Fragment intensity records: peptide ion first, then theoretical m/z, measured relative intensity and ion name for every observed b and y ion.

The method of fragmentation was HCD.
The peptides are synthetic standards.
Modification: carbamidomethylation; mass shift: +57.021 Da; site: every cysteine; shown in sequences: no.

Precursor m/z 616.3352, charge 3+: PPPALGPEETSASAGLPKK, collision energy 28
147.113: 9% [y1]
195.113: 14% [b2]
275.208: 2% [y2]
307.205: 3% [y6^2]
350.721: 15% [y7^2]
363.203: 16% [b4]
372.261: 66% [y3]
386.240: 14% [y8^2]
429.756: 22% [y9^2]
476.287: 44% [b5]
480.280: 26% [y10^2]
485.345: 7% [y4]
533.308: 43% [b6]
542.366: 57% [y5]
544.801: 7% [y11^2]
613.403: 41% [y6]
630.361: 2% [b7]
657.849: 5% [y13^2]
686.359: 11% [y14^2]
700.435: 100% [y7]
742.901: 9% [y15^2]
759.404: 43% [b8]
771.472: 61% [y8]
778.420: 5% [y16^2]
826.946: 80% [y17^2]
858.504: 67% [y9]
875.473: 30% [y18^2]
888.446: 55% [b9]
959.552: 28% [y10]
989.494: 16% [b10]
1076.526: 8% [b11]
1088.595: 9% [y11]
1147.563: 6% [b12]
1314.690: 2% [y13]
1362.654: 3% [b15]

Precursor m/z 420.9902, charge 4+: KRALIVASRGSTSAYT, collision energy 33
120.066: 100% [y1]
235.166: 4% [b4^2]
283.129: 8% [y2]
285.203: 4% [b2]
291.708: 7% [b5^2]
341.242: 4% [b6^2]
356.240: 2% [b3]
376.761: 1% [b7^2]
380.572: 1% [b11^3]
414.254: 3% [b12^3]
443.265: 2% [b13^3]
469.325: 11% [b4]
498.327: 3% [b9^2]
570.354: 4% [b11^2]
582.409: 12% [b5]
620.878: 16% [b12^2]
664.394: 52% [b13^2]
681.477: 2% [b6]
699.912: 58% [b14^2]

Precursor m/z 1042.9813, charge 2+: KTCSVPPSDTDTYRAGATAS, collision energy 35
230.150: 11% [b2]
390.181: 10% [b3]
477.213: 12% [b4]
576.281: 61% [b5]
706.818: 8% [y14^2]
755.344: 100% [y15^2]
796.395: 8% [y8]
897.442: 49% [y9]
1012.469: 8% [y10]
1113.517: 36% [y11]
1228.544: 8% [y12]
1315.576: 6% [y13]
1412.629: 19% [y14]
1509.682: 86% [y15]

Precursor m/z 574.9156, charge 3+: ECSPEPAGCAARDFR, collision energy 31
175.119: 4% [y1]
290.081: 11% [b2]
297.161: 1% [y4^2]
322.187: 41% [y2]
368.198: 1% [y6^2]
377.113: 3% [b3]
448.214: 1% [y7^2]
512.243: 5% [y9^2]
560.769: 100% [y10^2]
625.291: 11% [y11^2]
673.817: 80% [y12^2]
717.333: 55% [y13^2]
735.390: 1% [y6]
797.348: 2% [y14^2]
1120.532: 1% [y10]

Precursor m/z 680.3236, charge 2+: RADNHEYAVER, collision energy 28
175.119: 73% [y1]
228.146: 8% [b2]
304.162: 3% [y2]
343.172: 100% [b3]
362.162: 5% [b6^2]
403.230: 2% [y3]
443.694: 9% [b7^2]
457.215: 8% [b4]
474.267: 4% [y4]
479.212: 29% [b8^2]
528.747: 6% [b9^2]
593.268: 15% [b10^2]
594.274: 7% [b5]
602.273: 9% [y10^2]
637.330: 35% [y5]
723.317: 32% [b6]
766.373: 4% [y6]
886.380: 4% [b7]
903.432: 10% [y7]
957.417: 4% [b8]
1017.475: 68% [y8]
1056.486: 8% [b9]
1132.502: 7% [y9]
1185.528: 44% [b10]
1203.539: 15% [y10]